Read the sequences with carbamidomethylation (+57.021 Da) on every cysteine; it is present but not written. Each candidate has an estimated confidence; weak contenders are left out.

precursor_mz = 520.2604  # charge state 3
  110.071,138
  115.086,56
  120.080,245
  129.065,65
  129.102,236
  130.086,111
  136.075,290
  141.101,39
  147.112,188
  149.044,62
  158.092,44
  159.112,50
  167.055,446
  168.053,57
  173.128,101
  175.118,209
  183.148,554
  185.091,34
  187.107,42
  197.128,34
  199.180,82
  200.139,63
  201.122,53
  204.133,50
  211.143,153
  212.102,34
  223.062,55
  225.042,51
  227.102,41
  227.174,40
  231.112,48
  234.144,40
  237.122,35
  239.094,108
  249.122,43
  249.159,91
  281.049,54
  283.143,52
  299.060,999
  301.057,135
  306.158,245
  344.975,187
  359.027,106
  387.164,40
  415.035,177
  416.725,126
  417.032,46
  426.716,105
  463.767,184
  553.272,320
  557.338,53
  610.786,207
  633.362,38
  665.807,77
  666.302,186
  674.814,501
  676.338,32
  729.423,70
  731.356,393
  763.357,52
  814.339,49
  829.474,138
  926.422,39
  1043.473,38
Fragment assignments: 175.118 (y(1)), 306.158 (y(2)), 676.338 (y(5)), 416.725 (y(6)++), 553.272 (y(9)++), 610.786 (y(10)++), 674.814 (y(11)++), 731.356 (y(12)++), 211.143 (b(2)), 158.092 (y(1)-NH3), 665.807 (y(11)-H2O++), 666.302 (y(11)-NH3++), 183.148 (a(2))
First choice: PLQDSADRLQEMR [0.99]
Modifications: none
Theoretical neutral mass: 1557.7569 Da
Mass error: +1.6 ppm
Bonds covered: 8 of 12
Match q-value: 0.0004
Protein match: Periplakin (PPL, A0A671V0I1)
Protein's organism: Sparus aurata

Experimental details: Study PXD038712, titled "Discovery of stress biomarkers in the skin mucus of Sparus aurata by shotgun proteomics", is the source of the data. The sample is from Sparus aurata. Sample details: material: skin mucus; treatment: repeated net-handling. Proteins were cut into peptides with trypsin. Acquisition was done on Q Exactive.